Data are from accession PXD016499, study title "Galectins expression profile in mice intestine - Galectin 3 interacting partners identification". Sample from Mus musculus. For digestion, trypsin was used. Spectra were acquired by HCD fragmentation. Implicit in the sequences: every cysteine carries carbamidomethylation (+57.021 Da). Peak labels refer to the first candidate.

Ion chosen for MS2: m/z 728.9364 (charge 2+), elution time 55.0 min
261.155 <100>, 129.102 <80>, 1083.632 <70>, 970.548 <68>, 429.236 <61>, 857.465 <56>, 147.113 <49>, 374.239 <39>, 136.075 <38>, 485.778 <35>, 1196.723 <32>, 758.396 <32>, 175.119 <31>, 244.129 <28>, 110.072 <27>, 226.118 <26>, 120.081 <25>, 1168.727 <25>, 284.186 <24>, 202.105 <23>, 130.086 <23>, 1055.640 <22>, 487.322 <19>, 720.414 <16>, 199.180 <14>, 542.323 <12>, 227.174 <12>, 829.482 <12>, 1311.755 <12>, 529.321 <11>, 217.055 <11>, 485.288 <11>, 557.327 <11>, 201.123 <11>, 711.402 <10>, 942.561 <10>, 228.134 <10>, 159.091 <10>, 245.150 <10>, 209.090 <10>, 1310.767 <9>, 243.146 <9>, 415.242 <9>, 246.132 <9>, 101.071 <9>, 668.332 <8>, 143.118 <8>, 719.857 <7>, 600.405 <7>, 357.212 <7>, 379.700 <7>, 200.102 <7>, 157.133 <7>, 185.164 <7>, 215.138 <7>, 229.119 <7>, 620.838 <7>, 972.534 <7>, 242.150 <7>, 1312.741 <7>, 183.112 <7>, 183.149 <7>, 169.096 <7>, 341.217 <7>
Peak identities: y1 147.11, y2 261.16, y3 374.24, y4 487.32, y5 600.41, b5 557.33, b7 758.40, b7^2+ 379.70, b8 857.47, b8^2+ 429.24, b9 970.55, b9^2+ 485.78, b10 1083.63, b10^2+ 542.32, b11 1196.72, b12 1310.77, y1-18 129.10, y1-17 130.09, y2-18 243.15, y2-17 244.13, y3-17 357.21, a10 1055.64, a11 1168.73, LL-28 internal 199.18, LL internal 227.17, IN internal 228.13, LIN internal 341.22
Top hit: RAVMVSNVLLINK
Reliability: near certain, 99%
Other possibilities: none
Mods: none
Calculated mass: 1455.8596 Da
Precursor mass error: -0.9 ppm
Intensity explained: 65%
Organism: Mus musculus
Neutral mass: 1455.858 Da
Order not fixed by the main ion series: R1-V5, S6-N7